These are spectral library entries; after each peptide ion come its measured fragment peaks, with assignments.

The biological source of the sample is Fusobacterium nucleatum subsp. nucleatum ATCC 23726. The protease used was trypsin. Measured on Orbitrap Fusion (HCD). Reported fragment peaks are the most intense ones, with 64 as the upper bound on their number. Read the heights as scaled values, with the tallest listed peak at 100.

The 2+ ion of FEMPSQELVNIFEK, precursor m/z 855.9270
147.113, 18 [y1]
157.097, 6 [PS-CO internal]
173.129, 4
173.455, 21
175.119, 5
185.092, 10 [PS internal]
185.165, 4
186.092, 6
200.140, 5 [NI-CO internal]
201.124, 6
205.100, 4
214.119, 5 [VN internal]
216.099, 7 [SQ internal]
228.135, 6 [NI internal]
229.119, 4
233.096, 5
240.135, 4
243.135, 4 [EL internal]
249.124, 78 [a2]
252.109, 7
258.109, 6 [QE internal]
258.145, 13 [y2-H2O]
276.156, 10 [y2]
277.119, 100 [b2]
295.141, 12 [PSQ-H2O internal]
313.152, 12 [PSQ internal]
327.203, 8 [LVN internal]
332.125, 4
345.140, 5 [SQE internal]
371.193, 4 [QEL internal]
375.203, 5 [NIF internal]
393.141, 4
423.225, 27 [y3]
442.194, 21 [PSQE internal]
458.226, 4 [SQEL internal]
494.297, 6
513.314, 6
527.283, 5
536.309, 9 [y4]
537.265, 4
555.278, 17 [PSQEL internal]
609.324, 6
633.325, 3 [y5-NH3]
650.351, 23 [y5]
654.347, 9 [PSQELV internal]
680.363, 3
708.392, 5
749.419, 18 [y6]
751.363, 6
768.389, 10
784.417, 4
862.503, 16 [y7]
871.453, 4
881.471, 10
922.357, 3
944.572, 4
991.543, 15 [y8]
1100.526, 4
1102.575, 7 [y9-NH3]
1119.605, 4 [y9]
1206.633, 17 [y10]
1229.569, 4
1303.685, 19 [y11]
1328.628, 4
Certainty: very high

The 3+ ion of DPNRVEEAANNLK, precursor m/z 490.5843
129.102, 100 [y1-H2O]
130.086, 43 [y1-NH3]
136.076, 37
143.118, 25
147.113, 64 [y1]
159.113, 12
171.113, 21
175.119, 34
183.149, 21
185.092, 31 [a2]
185.165, 47
195.077, 11 [b2-H2O]
197.129, 14
202.082, 18
213.160, 14
219.150, 12
220.143, 12
226.119, 26
226.155, 20
228.135, 12
229.093, 15
242.120, 14 [b4^2+]
244.130, 16
244.166, 27
254.150, 13
259.093, 13
260.197, 22 [y2]
261.157, 12
271.177, 12
298.662, 11
300.131, 12 [ANN internal]
301.130, 12
356.146, 21
368.204, 25 [PNR internal]
374.241, 14 [y3]
436.293, 22
436.758, 13
437.296, 23
457.194, 28
464.288, 11
465.291, 12
471.260, 13 [y4-NH3]
483.232, 27 [b4]
488.284, 28 [y4]
505.253, 12
559.321, 41 [y5]
570.279, 16
582.301, 11 [b5]
596.316, 19 [PNRVE internal]
598.320, 12
616.331, 25
629.331, 22 [y11^2+]
630.357, 30 [y6]
668.338, 13
701.384, 11
711.344, 14 [b6]
725.360, 16 [PNRVEE internal]
733.386, 19
752.395, 17
759.402, 15 [y7]
802.434, 13
811.380, 17
867.414, 36
998.463, 12
Certainty: very high

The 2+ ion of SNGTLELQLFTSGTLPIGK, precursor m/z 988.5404
173.448, 15
173.458, 15
183.149, 12 [LP-CO internal]
186.124, 5 [y2-H2O]
202.082, 9 [b2]
204.134, 32 [y2]
211.144, 7 [LP internal]
215.139, 6 [TL internal]
242.150, 6 [LQ internal]
243.134, 10 [LE internal]
254.150, 6
255.109, 7
259.104, 7 [b3]
268.166, 6 [PIG internal]
270.218, 12
286.176, 4
297.120, 4
298.213, 5
307.104, 4
317.219, 8 [y3]
324.130, 6
325.114, 14
327.203, 4
342.141, 14 [b4-H2O]
343.125, 5 [b4-NH3]
353.182, 5 [ELQ-H2O internal]
355.235, 4 [LQL internal]
360.152, 4 [b4]
371.193, 5 [ELQ internal]
383.193, 6
396.262, 7 [y4-H2O]
410.204, 6
413.240, 8
414.272, 100 [y4]
438.199, 8
442.230, 4
455.225, 7 [b5-H2O]
473.239, 6 [b5]
484.278, 6 [LELQ internal]
505.246, 5
527.356, 13 [y5]
549.232, 5
566.259, 5
567.243, 7
567.314, 5
584.269, 9 [b6-H2O]
589.299, 8
685.425, 10 [y7]
697.353, 5 [b7-H2O]
772.458, 11 [y8]
873.505, 14 [y9]
903.463, 5
904.464, 5
957.498, 6
1020.573, 17 [y10]
1130.583, 4
1131.582, 4
1133.657, 12 [y11]
1244.694, 6 [y12-NH3]
1261.713, 7 [y12]
1276.696, 8
1277.699, 15
1374.800, 9 [y13]
1503.844, 4 [y14]
Certainty: very high

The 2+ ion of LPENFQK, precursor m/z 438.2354
101.071, 14 [immonium Q]
102.055, 10 [immonium E]
110.071, 44
115.087, 31
120.081, 41 [immonium F]
129.102, 100 [y1-H2O]
130.086, 47 [y1-NH3]
136.076, 19
143.082, 17
143.118, 15
147.113, 64 [y1]
169.134, 9
175.119, 22
183.149, 27 [a2]
186.124, 22
187.144, 48
197.129, 11
199.108, 43
199.181, 16
201.124, 12
204.135, 29
211.144, 16 [b2]
212.103, 10
215.139, 21
226.119, 11
227.103, 45
233.131, 12
234.124, 17
240.135, 18
244.093, 20
257.161, 18 [y2-H2O]
258.145, 37 [y2-NH3]
261.156, 10
262.119, 16
275.172, 21 [y2]
276.135, 17
297.156, 12
303.203, 15
319.162, 10
341.146, 82 [PEN internal]
373.151, 20 [ENF-H2O internal]
373.180, 9 [y6-NH3^2+]
381.693, 65 [y6^2+]
390.178, 15 [NFQ internal]
391.162, 13 [ENF internal]
422.240, 28 [y3]
460.220, 37
471.188, 9
488.215, 34 [PENF internal]
505.242, 22
517.334, 11
518.338, 12
519.257, 14 [y4-NH3]
521.273, 9
530.304, 10
536.283, 45 [y4]
538.237, 11
616.273, 10 [PENFQ internal]
647.316, 17 [y5-H2O]
648.305, 10 [y5-NH3]
661.351, 12
665.326, 59 [y5]
762.379, 44 [y6]
780.400, 15
Certainty: very high

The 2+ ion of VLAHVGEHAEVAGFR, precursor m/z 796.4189
147.113, 2
149.160, 3
149.169, 5
149.179, 5
149.187, 3
164.118, 5
173.451, 5
175.119, 8 [y1]
181.109, 12 [AH-CO internal]
185.165, 14 [a2]
192.077, 4
192.113, 2
209.104, 20 [AH internal]
209.140, 14 [HV-CO internal]
213.160, 13 [b2]
237.135, 15 [HV internal]
277.203, 4
284.198, 2 [b3]
305.198, 4
308.172, 11 [AHV internal]
322.188, 8 [y2]
324.131, 3 [GEH internal]
350.183, 5
362.182, 2 [y3-NH3]
379.210, 5 [y3]
393.262, 31 [a4]
395.168, 3 [GEHA internal]
421.257, 37 [b4]
423.200, 5 [HVGE internal]
443.731, 3 [y8^2+]
450.247, 7 [y4]
492.331, 9 [a5]
494.237, 5
520.325, 10 [b5]
524.211, 5
536.764, 3 [y10^2+]
549.316, 11 [y5]
577.347, 2 [b6]
586.298, 7 [y11^2+]
586.799, 8 [y11^2+ iso1]
623.280, 7
654.827, 22 [y12^2+]
678.358, 6 [y6]
690.346, 15 [y13^2+]
694.319, 3
706.389, 3 [b7]
746.889, 4 [y14^2+]
749.396, 16 [y7]
787.918, 2
843.443, 2 [b8]
869.430, 2 [y8-NH3]
886.455, 27 [y8]
887.536, 3
898.406, 2
997.483, 2 [y9-H2O]
1015.498, 9 [y9]
1043.531, 2 [b10]
1054.507, 3 [y10-H2O]
1055.499, 5 [y10-NH3]
1072.518, 100 [y10]
1154.569, 2 [y11-NH3]
1171.587, 48 [y11]
1308.646, 8 [y12]
1379.682, 6 [y13]
Certainty: very high